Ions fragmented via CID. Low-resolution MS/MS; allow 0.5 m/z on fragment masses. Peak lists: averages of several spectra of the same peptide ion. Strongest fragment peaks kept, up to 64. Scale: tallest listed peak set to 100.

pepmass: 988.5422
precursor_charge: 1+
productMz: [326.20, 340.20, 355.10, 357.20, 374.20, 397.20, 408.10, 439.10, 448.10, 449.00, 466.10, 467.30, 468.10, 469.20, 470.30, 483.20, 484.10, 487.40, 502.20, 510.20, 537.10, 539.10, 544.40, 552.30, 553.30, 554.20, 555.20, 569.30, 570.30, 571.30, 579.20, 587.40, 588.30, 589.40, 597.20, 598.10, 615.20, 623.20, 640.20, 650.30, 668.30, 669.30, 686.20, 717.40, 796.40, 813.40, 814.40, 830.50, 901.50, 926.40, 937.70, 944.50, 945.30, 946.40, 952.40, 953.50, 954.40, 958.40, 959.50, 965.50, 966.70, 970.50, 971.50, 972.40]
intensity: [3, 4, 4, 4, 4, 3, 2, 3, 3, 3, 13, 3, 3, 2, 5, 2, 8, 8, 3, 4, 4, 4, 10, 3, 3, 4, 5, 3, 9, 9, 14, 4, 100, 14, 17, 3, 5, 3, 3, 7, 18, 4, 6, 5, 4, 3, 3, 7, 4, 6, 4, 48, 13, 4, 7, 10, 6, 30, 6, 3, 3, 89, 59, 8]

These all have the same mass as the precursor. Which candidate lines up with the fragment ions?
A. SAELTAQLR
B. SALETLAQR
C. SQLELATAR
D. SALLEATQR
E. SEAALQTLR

The answer is B. Match counts for b and y ions: 6 for A, 10 for B, 3 for C, 5 for D and 2 for E.

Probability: 99%
Fragment matches: 484.10: b5-H2O; 487.40: y4; 570.30: y5-H2O; 571.30: y5-NH3; 588.30: y5; 589.40: y5 13C; 597.20: b6-H2O; 598.10: b6-H2O 13C; 668.30: b7-H2O; 669.30: b7-H2O 13C; 970.50: prec-H2O